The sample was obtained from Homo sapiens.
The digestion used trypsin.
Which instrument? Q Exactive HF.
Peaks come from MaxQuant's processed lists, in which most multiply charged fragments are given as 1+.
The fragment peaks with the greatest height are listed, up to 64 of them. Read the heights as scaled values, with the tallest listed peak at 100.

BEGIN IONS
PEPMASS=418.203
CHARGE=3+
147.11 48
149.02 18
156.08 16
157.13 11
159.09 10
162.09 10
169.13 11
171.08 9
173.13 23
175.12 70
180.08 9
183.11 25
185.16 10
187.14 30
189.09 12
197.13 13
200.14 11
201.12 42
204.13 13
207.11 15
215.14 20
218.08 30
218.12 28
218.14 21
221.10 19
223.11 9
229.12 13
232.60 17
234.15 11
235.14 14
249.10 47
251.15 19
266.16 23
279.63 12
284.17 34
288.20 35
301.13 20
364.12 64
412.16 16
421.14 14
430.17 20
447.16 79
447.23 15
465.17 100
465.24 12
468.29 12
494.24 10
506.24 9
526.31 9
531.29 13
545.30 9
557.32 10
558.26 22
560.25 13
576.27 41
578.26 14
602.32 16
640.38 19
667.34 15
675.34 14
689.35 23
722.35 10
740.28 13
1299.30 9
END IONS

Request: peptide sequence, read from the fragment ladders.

Precursor m/z = 418.203, charge = 3+, neutral mass = 1251.587 Da.

The y-ion series, read from the C-terminus, with a start of 19.018 (water plus a proton):
y1 147.11: +128.09 = K
y2 284.17: +137.06 = H
y4 576.27: +292.10 = a gap that may be E + Y (this step gives no order)
y5 675.34: +99.07 = V
Interval from the last y ion to the full peptide (MH+): 577.25 = a stretch of undetermined residues

b-ion series, N-terminus onward, starting at 1.007 (a proton):
b2 249.10: +248.09 = a gap that may be M(+15.99) + T (this step gives no order)
b3 364.12: +115.02 = D
b4 465.17: +101.05 = T
b5 578.26: +113.09 = L/I

So far the sequence reads [248.09]DTLV[292.10]HK, with masses in place of the unread parts. Read L as L or I.

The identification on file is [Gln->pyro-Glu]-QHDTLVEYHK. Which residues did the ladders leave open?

The gap of 248.09 is [Gln->pyro-Glu]-QH, calculated 248.091.
The gap of 292.10 is EY, calculated 292.106.
Calculated mass 1251.588 Da; observed 1251.587 Da.

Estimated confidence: confident, 99%
Assignments: 465.17 = b4; 447.16 = b4-H2O; 364.12 = b3; 147.11 = y1; 249.10 = b2; 576.27 = y4; 284.17 = y2; 266.16 = y2-H2O; 558.26 = y4-H2O; 430.17 = int(EYH); 221.10 = a2; 412.16 = int(EYH-H2O); 675.34 = y5; 578.26 = b5; 560.25 = b5-H2O; 279.63 = y4-H2O(2+); 494.24 = y8-NH3(2+)